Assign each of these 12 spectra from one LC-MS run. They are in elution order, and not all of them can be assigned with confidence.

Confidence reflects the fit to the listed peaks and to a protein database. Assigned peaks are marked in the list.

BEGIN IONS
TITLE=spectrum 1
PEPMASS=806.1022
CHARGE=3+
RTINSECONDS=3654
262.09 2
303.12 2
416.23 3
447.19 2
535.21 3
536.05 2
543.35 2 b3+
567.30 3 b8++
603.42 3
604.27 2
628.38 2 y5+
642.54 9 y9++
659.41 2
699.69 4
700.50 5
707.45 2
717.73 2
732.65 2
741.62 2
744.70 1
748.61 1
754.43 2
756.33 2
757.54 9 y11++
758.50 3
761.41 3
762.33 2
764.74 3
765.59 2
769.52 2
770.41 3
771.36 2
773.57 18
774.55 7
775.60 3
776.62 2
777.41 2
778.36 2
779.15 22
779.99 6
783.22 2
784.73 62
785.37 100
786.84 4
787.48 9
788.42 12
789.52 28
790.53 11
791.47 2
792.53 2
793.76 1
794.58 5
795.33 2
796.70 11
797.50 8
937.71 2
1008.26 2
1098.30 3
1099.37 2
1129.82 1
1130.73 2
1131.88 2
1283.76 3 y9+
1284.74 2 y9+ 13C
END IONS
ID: (+229.16)-AIEM(+15.99)GRDDLANK(+229.16)PENIR, probable
PTMs: a TMT 6/10/11-plex tag on the N-terminus, oxidation on M4 and a TMT 6/10/11-plex tag on K12; Calculated mass: 2415.2946 Da; Source protein: Elongation factor Ts (tsf, Q31K58); Taxon: Synechococcus elongatus; Precursor neutral mass: 2415.285 Da

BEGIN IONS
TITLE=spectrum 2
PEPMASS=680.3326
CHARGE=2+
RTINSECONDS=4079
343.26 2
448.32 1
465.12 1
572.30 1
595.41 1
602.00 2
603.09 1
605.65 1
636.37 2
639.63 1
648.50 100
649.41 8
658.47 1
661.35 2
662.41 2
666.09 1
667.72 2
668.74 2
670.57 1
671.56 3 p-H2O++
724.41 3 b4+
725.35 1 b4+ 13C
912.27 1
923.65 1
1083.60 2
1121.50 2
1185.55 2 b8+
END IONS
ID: (+229.16)-AFFEAQM(+15.99)DR, probable
PTMs: a TMT 6/10/11-plex tag on the N-terminus and oxidation on M7; Calculated mass: 1358.6492 Da; Precursor neutral mass: 1358.651 Da

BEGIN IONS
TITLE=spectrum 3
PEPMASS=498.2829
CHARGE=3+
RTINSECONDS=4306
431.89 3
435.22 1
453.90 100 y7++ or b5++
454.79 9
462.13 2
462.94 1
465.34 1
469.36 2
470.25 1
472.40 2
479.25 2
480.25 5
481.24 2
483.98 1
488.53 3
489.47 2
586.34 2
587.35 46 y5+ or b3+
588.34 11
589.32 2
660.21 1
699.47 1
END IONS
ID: (+229.16)-IEDYRDILAR, probable
PTMs: a TMT 6/10/11-plex tag on the N-terminus; Calculated mass: 1491.8248 Da; Source protein: DNA gyrase subunit A (gyrA, Q31RN3); Taxon: Synechococcus elongatus; Precursor neutral mass: 1491.827 Da

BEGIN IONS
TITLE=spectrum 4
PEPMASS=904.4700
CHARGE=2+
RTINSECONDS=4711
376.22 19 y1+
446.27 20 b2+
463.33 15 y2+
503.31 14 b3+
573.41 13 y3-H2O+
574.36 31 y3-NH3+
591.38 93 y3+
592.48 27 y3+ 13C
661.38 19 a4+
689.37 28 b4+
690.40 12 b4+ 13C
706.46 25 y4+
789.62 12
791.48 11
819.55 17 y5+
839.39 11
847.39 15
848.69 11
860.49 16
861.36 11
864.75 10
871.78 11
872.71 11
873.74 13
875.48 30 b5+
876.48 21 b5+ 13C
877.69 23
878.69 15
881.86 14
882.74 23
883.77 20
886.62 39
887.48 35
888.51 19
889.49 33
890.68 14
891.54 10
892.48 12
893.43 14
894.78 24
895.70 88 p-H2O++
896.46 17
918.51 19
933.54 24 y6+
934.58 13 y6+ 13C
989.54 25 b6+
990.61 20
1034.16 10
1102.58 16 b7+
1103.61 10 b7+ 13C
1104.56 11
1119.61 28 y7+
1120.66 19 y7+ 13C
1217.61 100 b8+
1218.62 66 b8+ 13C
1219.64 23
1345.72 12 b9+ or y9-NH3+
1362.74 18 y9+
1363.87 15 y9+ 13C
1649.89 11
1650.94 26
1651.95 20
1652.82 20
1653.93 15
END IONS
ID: (+229.16)-SEGWWNLDQSK(+229.16), confident
PTMs: a TMT 6/10/11-plex tag on the N-terminus and a TMT 6/10/11-plex tag on K11; Calculated mass: 1806.9306 Da; Precursor neutral mass: 1806.925 Da

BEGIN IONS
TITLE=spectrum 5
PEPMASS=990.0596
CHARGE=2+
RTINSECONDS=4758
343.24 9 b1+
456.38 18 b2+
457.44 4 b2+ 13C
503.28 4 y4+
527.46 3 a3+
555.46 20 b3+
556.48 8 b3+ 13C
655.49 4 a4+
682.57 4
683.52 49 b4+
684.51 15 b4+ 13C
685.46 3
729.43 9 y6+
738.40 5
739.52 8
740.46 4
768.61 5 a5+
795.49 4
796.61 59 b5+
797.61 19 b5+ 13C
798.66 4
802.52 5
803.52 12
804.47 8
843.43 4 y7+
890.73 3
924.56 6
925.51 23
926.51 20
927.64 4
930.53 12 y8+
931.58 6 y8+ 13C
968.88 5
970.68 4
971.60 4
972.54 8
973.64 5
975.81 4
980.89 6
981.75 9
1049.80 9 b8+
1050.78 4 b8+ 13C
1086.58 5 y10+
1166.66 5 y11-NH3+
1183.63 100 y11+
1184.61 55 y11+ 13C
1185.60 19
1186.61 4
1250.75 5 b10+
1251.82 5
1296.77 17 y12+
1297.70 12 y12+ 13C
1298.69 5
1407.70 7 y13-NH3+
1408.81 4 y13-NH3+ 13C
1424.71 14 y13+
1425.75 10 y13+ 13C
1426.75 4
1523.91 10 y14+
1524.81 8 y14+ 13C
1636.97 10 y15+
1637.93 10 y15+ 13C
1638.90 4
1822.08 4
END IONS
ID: (+229.16)-ILVQLPGVSNPEQAER, confident
PTMs: a TMT 6/10/11-plex tag on the N-terminus; Calculated mass: 1978.1050 Da; Precursor neutral mass: 1978.105 Da

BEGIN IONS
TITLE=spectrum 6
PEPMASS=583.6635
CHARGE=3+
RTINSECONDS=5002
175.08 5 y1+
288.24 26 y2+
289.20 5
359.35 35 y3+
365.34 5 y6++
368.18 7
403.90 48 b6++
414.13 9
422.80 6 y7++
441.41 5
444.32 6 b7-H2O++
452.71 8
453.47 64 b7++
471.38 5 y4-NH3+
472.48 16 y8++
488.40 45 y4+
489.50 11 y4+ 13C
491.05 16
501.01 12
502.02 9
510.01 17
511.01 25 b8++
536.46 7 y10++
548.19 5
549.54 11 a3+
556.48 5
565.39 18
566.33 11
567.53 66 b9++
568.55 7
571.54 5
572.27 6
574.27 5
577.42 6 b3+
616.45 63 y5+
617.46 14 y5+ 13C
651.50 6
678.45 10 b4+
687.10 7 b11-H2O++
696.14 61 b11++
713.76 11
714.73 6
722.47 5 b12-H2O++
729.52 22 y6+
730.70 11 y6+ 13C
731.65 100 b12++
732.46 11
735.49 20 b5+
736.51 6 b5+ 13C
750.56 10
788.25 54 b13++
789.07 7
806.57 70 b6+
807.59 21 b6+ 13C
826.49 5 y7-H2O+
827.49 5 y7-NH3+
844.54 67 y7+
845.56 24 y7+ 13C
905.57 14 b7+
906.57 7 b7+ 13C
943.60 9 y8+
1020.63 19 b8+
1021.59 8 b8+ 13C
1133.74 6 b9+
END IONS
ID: (+229.16)-ALYTGAVDLQEALR, confident
PTMs: a TMT 6/10/11-plex tag on the N-terminus; Calculated mass: 1747.9671 Da; Source protein: 1-(5-phosphoribosyl)-5-[(5-phosphoribosylamino)methylideneamino] imidazole-4-carboxamide isomerase (hisA, Q8GJM0); Taxon: Synechococcus elongatus; Precursor neutral mass: 1747.969 Da

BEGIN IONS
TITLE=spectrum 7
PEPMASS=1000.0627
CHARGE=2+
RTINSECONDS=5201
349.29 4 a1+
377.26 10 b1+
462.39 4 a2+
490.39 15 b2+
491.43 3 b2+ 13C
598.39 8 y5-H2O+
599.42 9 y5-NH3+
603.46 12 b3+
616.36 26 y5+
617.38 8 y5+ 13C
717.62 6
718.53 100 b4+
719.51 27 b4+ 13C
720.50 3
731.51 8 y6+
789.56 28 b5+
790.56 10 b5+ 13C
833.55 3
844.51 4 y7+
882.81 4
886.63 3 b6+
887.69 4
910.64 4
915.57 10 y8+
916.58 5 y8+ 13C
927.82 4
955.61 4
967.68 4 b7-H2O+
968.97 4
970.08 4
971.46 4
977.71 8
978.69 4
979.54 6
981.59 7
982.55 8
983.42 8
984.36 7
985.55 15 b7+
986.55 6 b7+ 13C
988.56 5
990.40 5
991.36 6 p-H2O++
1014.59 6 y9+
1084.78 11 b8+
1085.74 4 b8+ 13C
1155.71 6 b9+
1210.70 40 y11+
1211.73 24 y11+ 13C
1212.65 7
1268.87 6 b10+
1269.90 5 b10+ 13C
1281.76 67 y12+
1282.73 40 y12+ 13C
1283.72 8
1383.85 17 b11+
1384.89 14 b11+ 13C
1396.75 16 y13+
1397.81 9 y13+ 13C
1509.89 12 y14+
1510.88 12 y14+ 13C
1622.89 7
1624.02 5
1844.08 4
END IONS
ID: (+229.16)-FILDAPVVAIDQQANR, confident
PTMs: a TMT 6/10/11-plex tag on the N-terminus; Calculated mass: 1998.1101 Da; Source protein: UDP-galactopyranose mutase (Synpcc7942_0946, Q31PP3); Taxon: Synechococcus elongatus; Precursor neutral mass: 1998.111 Da

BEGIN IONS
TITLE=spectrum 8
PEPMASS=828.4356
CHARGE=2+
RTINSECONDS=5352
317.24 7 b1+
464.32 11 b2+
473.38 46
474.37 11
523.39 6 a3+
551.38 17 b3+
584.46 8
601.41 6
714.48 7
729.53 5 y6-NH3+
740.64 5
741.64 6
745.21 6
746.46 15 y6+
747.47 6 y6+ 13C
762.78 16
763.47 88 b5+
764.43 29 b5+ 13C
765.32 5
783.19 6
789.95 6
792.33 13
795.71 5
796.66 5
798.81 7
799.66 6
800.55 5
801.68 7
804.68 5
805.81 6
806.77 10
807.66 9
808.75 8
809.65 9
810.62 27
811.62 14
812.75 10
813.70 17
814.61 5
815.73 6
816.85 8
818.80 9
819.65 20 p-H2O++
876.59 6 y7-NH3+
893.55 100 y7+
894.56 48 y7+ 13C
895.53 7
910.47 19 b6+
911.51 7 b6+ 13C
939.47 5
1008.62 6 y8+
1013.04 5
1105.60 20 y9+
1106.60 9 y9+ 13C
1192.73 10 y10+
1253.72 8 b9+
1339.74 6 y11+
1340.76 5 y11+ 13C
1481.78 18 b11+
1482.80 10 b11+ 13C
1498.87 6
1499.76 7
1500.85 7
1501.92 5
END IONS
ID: (+229.16)-SFSPDFPFVLDR, confident
PTMs: a TMT 6/10/11-plex tag on the N-terminus; Calculated mass: 1654.8558 Da; Source protein: Processing protease (Synpcc7942_0375, Q31RB2); Taxon: Synechococcus elongatus; Precursor neutral mass: 1654.857 Da

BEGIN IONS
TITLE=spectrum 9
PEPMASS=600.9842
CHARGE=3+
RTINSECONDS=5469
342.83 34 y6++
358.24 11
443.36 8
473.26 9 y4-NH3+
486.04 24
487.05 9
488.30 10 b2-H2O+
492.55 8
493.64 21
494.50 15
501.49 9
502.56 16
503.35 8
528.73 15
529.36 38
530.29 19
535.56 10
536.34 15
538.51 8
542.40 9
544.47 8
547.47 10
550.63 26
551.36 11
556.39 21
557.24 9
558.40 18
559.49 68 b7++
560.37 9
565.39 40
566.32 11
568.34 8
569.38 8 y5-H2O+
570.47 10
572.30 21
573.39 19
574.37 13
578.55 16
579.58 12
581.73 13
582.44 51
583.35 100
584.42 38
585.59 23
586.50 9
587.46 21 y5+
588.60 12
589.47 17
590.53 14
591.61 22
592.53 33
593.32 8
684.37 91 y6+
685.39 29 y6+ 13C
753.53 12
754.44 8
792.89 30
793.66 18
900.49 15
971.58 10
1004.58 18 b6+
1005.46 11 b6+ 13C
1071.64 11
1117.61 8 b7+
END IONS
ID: (+229.16)-FETFSYLPPLSDR, probable
PTMs: a TMT 6/10/11-plex tag on the N-terminus; Calculated mass: 1799.9297 Da; Source protein: Ribulose bisphosphate carboxylase small subunit (cbbS, Q31NB2); Taxon: Synechococcus elongatus; Precursor neutral mass: 1799.931 Da

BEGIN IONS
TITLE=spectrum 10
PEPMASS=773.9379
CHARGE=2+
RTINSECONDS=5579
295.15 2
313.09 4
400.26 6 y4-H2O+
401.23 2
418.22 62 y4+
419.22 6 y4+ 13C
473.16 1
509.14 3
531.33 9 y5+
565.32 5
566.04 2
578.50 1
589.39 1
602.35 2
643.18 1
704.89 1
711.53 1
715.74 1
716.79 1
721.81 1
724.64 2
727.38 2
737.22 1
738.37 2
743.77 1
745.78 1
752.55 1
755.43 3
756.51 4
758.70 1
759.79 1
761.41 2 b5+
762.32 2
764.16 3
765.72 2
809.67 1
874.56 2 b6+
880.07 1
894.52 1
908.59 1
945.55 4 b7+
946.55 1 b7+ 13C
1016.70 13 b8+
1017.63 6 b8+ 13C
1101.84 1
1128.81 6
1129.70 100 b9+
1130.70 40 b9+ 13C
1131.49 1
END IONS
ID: (+229.16)-ALFAELAAIPSQS, probable
PTMs: a TMT 6/10/11-plex tag on the N-terminus; Calculated mass: 1545.8605 Da; Source protein: 2-succinyl-5-enolpyruvyl-6-hydroxy-3-cyclohexene-1-carboxylate synthase (menD, Q31NA4); Taxon: Synechococcus elongatus; Precursor neutral mass: 1545.861 Da

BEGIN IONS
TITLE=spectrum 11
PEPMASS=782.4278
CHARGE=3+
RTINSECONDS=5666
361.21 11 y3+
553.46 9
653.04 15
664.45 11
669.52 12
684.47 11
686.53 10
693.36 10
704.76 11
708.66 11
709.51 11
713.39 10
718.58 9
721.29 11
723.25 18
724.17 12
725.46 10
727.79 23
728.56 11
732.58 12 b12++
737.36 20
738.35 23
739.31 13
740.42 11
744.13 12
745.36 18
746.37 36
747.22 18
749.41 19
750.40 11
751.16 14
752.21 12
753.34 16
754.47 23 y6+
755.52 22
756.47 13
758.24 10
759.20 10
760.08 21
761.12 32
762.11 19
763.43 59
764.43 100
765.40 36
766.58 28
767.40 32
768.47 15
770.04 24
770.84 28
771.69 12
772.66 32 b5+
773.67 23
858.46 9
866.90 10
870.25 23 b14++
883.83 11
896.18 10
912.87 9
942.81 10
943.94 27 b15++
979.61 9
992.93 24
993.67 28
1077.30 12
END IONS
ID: (+229.16)-VTITQYGLAESAQFFVSVR, possible
Precursor neutral mass: 2344.262 Da

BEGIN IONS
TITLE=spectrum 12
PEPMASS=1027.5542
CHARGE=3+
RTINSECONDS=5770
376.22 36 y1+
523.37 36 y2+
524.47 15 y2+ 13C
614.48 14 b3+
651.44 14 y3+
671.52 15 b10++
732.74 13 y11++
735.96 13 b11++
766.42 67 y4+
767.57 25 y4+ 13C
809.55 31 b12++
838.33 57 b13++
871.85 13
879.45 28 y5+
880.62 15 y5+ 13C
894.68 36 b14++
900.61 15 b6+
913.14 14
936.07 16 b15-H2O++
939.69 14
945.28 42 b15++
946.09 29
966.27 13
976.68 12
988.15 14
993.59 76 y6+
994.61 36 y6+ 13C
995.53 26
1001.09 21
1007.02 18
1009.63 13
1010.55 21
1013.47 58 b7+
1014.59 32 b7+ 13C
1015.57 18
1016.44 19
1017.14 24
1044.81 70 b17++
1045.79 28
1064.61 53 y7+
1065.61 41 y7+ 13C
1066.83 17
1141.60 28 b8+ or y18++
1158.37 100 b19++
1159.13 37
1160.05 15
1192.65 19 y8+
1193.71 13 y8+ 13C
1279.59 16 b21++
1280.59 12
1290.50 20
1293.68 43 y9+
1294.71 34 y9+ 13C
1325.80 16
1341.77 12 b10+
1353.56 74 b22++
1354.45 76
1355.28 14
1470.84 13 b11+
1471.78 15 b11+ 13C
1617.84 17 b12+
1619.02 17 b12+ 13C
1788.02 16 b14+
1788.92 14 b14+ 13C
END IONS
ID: (+229.16)-WVVNATIQAEEFGITQANIDQFK(+229.16), confident
PTMs: a TMT 6/10/11-plex tag on the N-terminus and a TMT 6/10/11-plex tag on K23; Calculated mass: 3079.6384 Da; Source protein: Extracellular solute-binding protein, family 3 (Synpcc7942_0246, Q31RP1); Taxon: Synechococcus elongatus; Precursor neutral mass: 3079.641 Da

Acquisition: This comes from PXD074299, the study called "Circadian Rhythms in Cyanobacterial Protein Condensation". The specimen is from Synechococcus elongatus PCC 7942 = FACHB-805. The study asks how the circadian clock controls glycogen metabolism in the cyanobacterium Synechococcus elongatus PCC 7942, focusing on rhythmic condensation of glycogen synthase GlgA. Cells collected at dawn and dusk were separated into insoluble pellet and soluble supernatant fractions, and their proteomes were compared by TMT-labelled quantitative proteomics. Digestion: trypsin. Mass spectrometer Orbitrap Fusion Lumos, fragmentation CID. Fragment tolerance: 0.5 m/z.